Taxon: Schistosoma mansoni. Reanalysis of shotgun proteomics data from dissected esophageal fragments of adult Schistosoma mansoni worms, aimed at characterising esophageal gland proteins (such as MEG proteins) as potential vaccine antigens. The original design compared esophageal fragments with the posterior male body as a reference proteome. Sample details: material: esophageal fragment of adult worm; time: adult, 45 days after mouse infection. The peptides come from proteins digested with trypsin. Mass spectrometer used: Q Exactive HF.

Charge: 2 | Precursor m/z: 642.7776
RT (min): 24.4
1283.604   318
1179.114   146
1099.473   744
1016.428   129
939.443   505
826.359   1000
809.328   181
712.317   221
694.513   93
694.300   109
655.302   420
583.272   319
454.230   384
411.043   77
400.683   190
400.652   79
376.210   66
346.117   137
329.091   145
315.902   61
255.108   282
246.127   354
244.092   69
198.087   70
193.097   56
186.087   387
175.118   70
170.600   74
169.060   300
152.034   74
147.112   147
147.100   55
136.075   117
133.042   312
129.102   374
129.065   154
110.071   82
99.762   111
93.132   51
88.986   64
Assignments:
147.112	y1 +K
454.230	y4 +GSY
583.272	y5 +E
712.317	y6 +E
826.359	y7 +N
939.443	y8 +I
1099.473	y9 +C[Carbamidomethyl]
186.087	b2 +GQ
346.117	b3 +C[Carbamidomethyl]
129.102	y1-H2O
694.300	y6-H2O
809.328	y7-NH3
169.060	b2-NH3
329.091	b3-NH3
244.092	int. NE
133.042	immonium C(cam)
136.075	immonium Y
Peptide: GQC[Carbamidomethyl]INEEGSYK (confident, 99%)
Mods: carbamidomethylation on C3
Precursor error: -3.6 ppm
Matched intensity: 64%
Bonds covered: 7 of 10
From protein: Fibrillin-2-like (A0A3Q0KBG5)
Position in protein: 215-225
Organism: Schistosoma mansoni